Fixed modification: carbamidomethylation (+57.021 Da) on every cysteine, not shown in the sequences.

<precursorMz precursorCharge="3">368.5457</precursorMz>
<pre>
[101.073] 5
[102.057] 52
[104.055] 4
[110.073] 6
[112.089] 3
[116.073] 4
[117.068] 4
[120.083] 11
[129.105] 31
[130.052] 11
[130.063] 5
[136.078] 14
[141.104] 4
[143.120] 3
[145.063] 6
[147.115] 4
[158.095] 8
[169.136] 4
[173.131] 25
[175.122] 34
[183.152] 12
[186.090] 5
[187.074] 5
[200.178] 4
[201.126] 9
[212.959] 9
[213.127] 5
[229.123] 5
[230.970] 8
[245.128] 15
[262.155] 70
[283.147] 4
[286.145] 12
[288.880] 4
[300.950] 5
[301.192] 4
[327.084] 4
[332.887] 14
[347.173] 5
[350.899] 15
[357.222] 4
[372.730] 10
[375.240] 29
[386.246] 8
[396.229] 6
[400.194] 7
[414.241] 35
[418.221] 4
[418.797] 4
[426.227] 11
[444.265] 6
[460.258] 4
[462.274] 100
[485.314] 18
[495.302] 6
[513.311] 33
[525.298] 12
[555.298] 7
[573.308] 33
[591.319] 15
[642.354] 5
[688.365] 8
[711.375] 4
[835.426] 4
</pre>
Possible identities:
1. KVGEVESISR, probability 99%
Formula: C46H82N14O17
Monoisotopic mass: 1102.5982 Da
Precursor error: +15.4 ppm
Matched intensity: 65%
Bond coverage: 6 of 9
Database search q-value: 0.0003
Order not fixed by the main ion series: K1-E4
Peak identities:
102.057  imm. E
112.089  imm. R-NH3
158.095  y1-NH3
173.131  internal-SI-CO
175.122  y1
187.074  internal-GE
200.178  a2
201.126  internal-SI
229.123  internal-EV
245.128  y2-NH3
262.155  y2
286.145  internal-VGE
375.240  y3
386.246  a4
396.229  b4-H2O
414.241  b4
444.265  y4-H2O
462.274  y4
485.314  a5
495.302  b5-H2O
513.311  b5
573.308  y5-H2O
591.319  y5
642.354  b6
711.375  b7-H2O

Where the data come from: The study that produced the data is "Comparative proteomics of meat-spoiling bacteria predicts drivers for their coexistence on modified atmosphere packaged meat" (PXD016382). Sample details: material: bacterial cells; medium: meat simulation medium; time: exponential growth phase. Digestion protease: trypsin. Fragmentation by HCD; spectra measured on Q Exactive HF-X.